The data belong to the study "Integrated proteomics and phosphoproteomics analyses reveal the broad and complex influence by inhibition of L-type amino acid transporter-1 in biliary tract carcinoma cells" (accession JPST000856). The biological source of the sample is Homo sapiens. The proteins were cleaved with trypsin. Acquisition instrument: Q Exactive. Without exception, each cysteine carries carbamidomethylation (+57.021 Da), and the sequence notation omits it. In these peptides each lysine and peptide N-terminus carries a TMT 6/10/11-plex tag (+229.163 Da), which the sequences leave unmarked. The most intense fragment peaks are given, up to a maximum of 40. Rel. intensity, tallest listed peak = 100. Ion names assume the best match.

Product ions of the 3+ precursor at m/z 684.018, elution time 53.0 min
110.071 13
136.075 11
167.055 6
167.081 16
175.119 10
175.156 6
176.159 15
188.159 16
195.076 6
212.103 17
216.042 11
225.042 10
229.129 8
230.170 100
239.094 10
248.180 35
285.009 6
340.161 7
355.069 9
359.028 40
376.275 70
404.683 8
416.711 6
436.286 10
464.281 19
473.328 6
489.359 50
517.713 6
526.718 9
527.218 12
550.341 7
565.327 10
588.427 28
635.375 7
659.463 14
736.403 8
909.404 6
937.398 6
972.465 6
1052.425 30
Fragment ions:
| m/z | ion |
|---|---|
| 376.275 | y1 +K |
| 489.359 | y2 +L |
| 588.427 | y3 +V |
| 659.463 | y4 +A |
| 464.281 | b2 +PH |
| 565.327 | b3 +T |
| 404.683 | b4^2 +Y[+79.9663] |
| 937.398 | b5 +E |
| 1052.425 | b6 +D |
| 526.718 | b6^2 |
| 517.713 | b6-18^2 |
| 436.286 | a2 |
| 909.404 | a5 |
| 212.103 | internal-PN |
| 340.161 | internal-PNQ |
| 110.071 | Imm-H |
| 136.075 | Imm-Y |
| 216.042 | Imm-Y(ph) |
| 230.170 | intact tag |
| 527.218 | b6^2 M+1 |
ID: PHTY[+79.9663]EDPNQAVLK, probability 0.98
Modifications: phosphorylation on Y4
Chemical formula: C83[13C]8H143N20[15N]2O29P
Explained intensity: 65%
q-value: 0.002
From protein: Ephrin type-A receptor 2 (EPHA2, P29317)
Measured neutral mass: 2049.032 Da
Cleavage: one end was not made by the enzyme